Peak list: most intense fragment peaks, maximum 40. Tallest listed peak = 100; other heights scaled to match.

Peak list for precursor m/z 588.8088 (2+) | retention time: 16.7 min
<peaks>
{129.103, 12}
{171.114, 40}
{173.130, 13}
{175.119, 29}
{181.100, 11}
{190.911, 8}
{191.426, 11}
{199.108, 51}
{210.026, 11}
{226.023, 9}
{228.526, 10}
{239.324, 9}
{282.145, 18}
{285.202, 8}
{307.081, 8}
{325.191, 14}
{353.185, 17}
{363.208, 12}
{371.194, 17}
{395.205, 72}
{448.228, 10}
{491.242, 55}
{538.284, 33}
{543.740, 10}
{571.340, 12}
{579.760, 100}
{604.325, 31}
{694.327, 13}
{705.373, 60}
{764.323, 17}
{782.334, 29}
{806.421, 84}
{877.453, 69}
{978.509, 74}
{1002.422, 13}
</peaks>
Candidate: TPTATTIGMQR
P(correct): 99%
Also possible: none in contention
Formula: C48H85N15O17S
Share of listed intensity explained: 65%
Backbone bonds with an ion: 8 of 10
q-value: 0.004
Neutral mass: 1175.603 Da
Stretches of unproven order: G8-Q10
Interpreted peaks: a2 (171.114); y1 (175.119); b2-H2O (181.100); b2 (199.108); b3-H2O (282.145); b4 (371.194); y7-NH3^2 (395.205); y4 (491.242); y10^2 (538.284); y5 (604.325); y6 (705.373); y7 (806.421); y8 (877.453); y9 (978.509)

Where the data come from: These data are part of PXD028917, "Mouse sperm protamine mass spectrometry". Sample species: Mus musculus. The sample: material: sperm; extract: acid-extracted protein, gel band of protamine 1 and 2. The peptides result from digestion with trypsin. The peptides were measured on Q Exactive.